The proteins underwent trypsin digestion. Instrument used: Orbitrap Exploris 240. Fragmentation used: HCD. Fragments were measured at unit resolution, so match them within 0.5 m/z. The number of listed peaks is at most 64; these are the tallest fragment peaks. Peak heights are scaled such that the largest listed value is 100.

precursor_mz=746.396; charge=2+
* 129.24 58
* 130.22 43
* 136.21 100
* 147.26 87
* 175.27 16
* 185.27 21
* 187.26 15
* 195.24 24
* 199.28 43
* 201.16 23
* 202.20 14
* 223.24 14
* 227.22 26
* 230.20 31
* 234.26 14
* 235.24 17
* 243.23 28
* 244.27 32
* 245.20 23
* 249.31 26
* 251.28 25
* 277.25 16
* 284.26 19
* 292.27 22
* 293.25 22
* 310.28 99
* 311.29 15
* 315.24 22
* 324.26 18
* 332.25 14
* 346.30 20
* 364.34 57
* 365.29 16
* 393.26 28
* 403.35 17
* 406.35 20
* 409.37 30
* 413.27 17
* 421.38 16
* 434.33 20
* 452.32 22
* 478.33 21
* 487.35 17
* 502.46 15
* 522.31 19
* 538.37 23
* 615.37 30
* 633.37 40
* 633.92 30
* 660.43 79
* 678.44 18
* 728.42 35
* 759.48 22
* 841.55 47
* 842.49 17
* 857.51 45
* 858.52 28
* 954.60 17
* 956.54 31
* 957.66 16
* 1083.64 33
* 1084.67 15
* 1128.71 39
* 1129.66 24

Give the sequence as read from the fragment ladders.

The precursor sits at m/z 746.396 with charge 2+, so the neutral mass is 1490.777 Da.

y series (read from the C-terminus; start 19.018, water plus a proton):
y1 147.26: +128.24 = K/Q
y2 310.28: +163.02 = Y
y3 409.37: +99.09 = V
y4 538.37: +129.00 = E
y 1128.71: +590.34 = an unread stretch
Interval from the last y ion to the full peptide (MH+): 363.07 = an unread stretch

b series from the N-terminal end, starting value H+ (1.007):
b2 227.22: +226.21 = a gap, perhaps E + P, or L/I + L/I
b3 364.34: +137.12 = H
b4 421.38: +57.04 = G
b6 678.44: +257.06 = a gap, perhaps A + W, or E + K/Q, or R + T
b7 841.55: +163.11 = Y
b8 954.60: +113.05 = L/I
b9 1083.64: +129.04 = E
Subtracting water and the last b ion from MH+: 390.13 = an unread stretch

These singly charged ions give only part of the sequence: (226.21 Da)HG(257.06 Da)YLEVY(K/Q). L stands for leucine or isoleucine, which have the same mass.

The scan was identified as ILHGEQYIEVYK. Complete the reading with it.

Gap 226.21 -> IL (226.168)
Gap 257.06 -> EQ (257.101)
Peptide mass: 1490.777 Da (calculated).

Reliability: high
Peaks accounted for:
y1-H2O	129.24
Imm-Y	136.21
y1	147.26
a2	199.28
b2	227.22
y2-H2O	292.27
y2-NH3	293.25
y2	310.28
b3-H2O	346.30
b3	364.34
b3 13C	365.29
b4-H2O	403.35
y3	409.37
b4	421.38
a5	522.31
y4	538.37
y10^2+	633.37
b6-H2O	660.43
b6	678.44
b7	841.55
b7 13C	842.49
b8	954.60
b9	1083.64
b9 13C	1084.67
y9	1128.71
y9 13C	1129.66